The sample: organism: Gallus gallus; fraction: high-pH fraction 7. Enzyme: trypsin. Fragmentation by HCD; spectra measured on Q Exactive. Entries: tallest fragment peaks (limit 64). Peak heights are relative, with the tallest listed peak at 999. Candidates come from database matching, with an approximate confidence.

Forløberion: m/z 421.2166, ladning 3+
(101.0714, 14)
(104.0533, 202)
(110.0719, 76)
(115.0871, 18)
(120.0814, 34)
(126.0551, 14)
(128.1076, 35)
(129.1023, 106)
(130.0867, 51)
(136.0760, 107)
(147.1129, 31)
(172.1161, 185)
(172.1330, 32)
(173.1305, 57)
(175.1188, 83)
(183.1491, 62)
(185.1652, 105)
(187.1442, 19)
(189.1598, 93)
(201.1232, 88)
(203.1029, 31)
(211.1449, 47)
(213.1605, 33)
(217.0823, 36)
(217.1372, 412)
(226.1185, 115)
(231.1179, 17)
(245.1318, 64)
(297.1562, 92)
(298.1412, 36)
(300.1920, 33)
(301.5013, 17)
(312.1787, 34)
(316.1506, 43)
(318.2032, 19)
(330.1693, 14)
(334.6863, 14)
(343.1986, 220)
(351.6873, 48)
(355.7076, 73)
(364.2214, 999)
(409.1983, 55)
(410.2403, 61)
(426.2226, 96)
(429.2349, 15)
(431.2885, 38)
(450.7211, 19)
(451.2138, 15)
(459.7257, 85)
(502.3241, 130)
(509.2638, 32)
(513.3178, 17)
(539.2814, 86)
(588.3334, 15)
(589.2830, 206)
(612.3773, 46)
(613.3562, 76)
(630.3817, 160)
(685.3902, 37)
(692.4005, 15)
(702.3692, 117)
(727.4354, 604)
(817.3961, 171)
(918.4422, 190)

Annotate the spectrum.
175.1188 (y1), 312.1787 (y2), 426.2226 (y3), 589.2830 (y4), 702.3692 (y5), 351.6873 (y5++), 817.3961 (y6), 409.1983 (y6++), 918.4422 (y7), 459.7257 (y7++), 509.2638 (y8++), 245.1318 (b2), 450.7211 (y7-H2O++), 451.2138 (y7-NH3++), 217.1372 (a2), 298.1412 (internal-VTD-H2O), 316.1506 (internal-VTD), 429.2349 (internal-IVTD), 104.0533 (immonium M), 110.0719 (immonium H), 136.0760 (immonium Y)

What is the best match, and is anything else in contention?
MIVTDIYNHR 0.99

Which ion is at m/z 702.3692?
The ion y5 gives the peak at m/z 702.3692; it corresponds to the last 5 residues (IYNHR), charge 1+.

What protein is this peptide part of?
Ubiquitin carboxyl-terminal hydrolase 15 (USP15, Q9Y4E8, Homo sapiens), residues 520 to 529 (not unique: other genes encoding it, 8).

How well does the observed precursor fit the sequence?
The mass error is -0.4 ppm, as the calculated m/z is 421.2168.